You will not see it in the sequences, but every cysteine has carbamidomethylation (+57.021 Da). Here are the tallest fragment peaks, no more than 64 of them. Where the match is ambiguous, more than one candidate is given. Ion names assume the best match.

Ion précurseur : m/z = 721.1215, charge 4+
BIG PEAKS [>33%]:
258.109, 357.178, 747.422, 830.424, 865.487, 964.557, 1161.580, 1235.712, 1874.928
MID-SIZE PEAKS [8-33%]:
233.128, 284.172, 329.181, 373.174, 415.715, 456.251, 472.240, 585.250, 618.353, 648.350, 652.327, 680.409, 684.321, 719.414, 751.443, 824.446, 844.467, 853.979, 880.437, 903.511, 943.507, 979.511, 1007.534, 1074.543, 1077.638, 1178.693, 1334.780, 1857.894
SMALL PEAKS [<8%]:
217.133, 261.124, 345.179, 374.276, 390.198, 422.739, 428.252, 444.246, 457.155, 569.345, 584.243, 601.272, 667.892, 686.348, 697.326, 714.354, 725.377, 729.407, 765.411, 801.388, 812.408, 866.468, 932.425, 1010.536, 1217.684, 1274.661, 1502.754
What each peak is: 830.424 = y7, 1874.928 = y16, 747.422 = b6, 1161.580 = y10, 880.437 = y15-H2O²⁺, 1007.534 = b8, 943.507 = y8, 233.128 = int PY-CO, 373.174 = int EDK, 648.350 = b5, 472.240 = int EDKV, 1074.543 = y9, 684.321 = int PDEDKV, 415.715 = y7²⁺, 585.250 = int PDEDK, 1857.894 = y16-NH3, 844.467 = b7, 1502.754 = y13, 422.739 = b7²⁺, 729.407 = b6-H2O, 714.354 = int PFQNNI, 601.272 = int PFQNN, 686.348 = y12-NH3²⁺, 457.155 = int PDED, 261.124 = int PY, 374.276 = y3, 1274.661 = y11, 812.408 = y7-H2O
Candidate: YKGLWVPYPFQNNISMLPDEDKVK - 99%
Modified residues: none
Elemental formula: C135H201N31O37S
Monoisotopic mass: 2880.4520 Da
Share of listed intensity explained: 49%
Bond coverage: 11 of 23
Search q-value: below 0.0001
Protein's organism: Sordaria macrospora
Neutral mass: 2880.457 Da
Order taken from the database: Y1-W5, P9-Q11, P18-D21, K22-K24
Apparently also in the isolation window: AADVVGSDLVGTLVNAPLSVHK/3 at m/z 721.40, with 258.109 = b3, 284.172 = y2, 357.178 = b4, 680.409 = y6, 751.443 = y7, 865.487 = y8, 964.557 = y9, 1077.638 = y10, 1178.693 = y11, 1235.712 = y12, 1334.780 = y13

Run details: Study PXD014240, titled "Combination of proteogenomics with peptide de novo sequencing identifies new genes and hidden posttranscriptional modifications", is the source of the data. The origin of the sample is Sordaria macrospora. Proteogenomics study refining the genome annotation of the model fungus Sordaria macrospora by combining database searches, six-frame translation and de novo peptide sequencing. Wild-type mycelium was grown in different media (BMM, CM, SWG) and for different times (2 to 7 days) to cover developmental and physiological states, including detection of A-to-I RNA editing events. Conditions of this sample: strain: R19027 (wild type); genotype: wild type; genome: PRJNA391581; material: mycelium; time: 7 days; medium: BMM liquid medium; method: trypsin digestion, pH 8. Proteins were subjected to digestion with trypsin.